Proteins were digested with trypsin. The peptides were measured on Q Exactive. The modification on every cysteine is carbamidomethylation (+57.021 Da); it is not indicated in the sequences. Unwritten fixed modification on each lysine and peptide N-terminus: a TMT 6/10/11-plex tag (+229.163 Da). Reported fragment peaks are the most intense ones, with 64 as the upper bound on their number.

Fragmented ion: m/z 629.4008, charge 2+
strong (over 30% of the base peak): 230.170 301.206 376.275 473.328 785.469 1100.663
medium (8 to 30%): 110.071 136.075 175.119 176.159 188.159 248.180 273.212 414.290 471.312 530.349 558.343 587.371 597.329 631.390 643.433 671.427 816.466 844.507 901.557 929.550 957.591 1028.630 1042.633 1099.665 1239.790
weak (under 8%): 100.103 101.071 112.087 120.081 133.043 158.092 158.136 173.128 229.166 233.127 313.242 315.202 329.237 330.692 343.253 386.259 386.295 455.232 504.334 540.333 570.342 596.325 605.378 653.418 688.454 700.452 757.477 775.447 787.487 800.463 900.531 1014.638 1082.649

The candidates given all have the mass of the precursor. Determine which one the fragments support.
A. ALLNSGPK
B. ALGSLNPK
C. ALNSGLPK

B, i.e. ALGSLNPK. How many b and y ions does each candidate match? 8 for A, 13 for B and 8 for C.

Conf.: confident, 99%
Peak identities:
m/z 230.170: intact tag
m/z 473.328: y2
m/z 301.206: b1
m/z 785.469: b6
m/z 376.275: y1
m/z 671.427: b5
m/z 558.343: b4
m/z 273.212: a1
m/z 414.290: b2
m/z 957.591: y7
m/z 844.507: y6
m/z 587.371: y3
m/z 471.312: b3
m/z 643.433: a5
m/z 530.349: a4
m/z 787.487: y5
m/z 386.295: a2
m/z 700.452: y4
m/z 757.477: a6
m/z 653.418: b5-H2O
m/z 570.342: y3-NH3
m/z 540.333: b4-H2O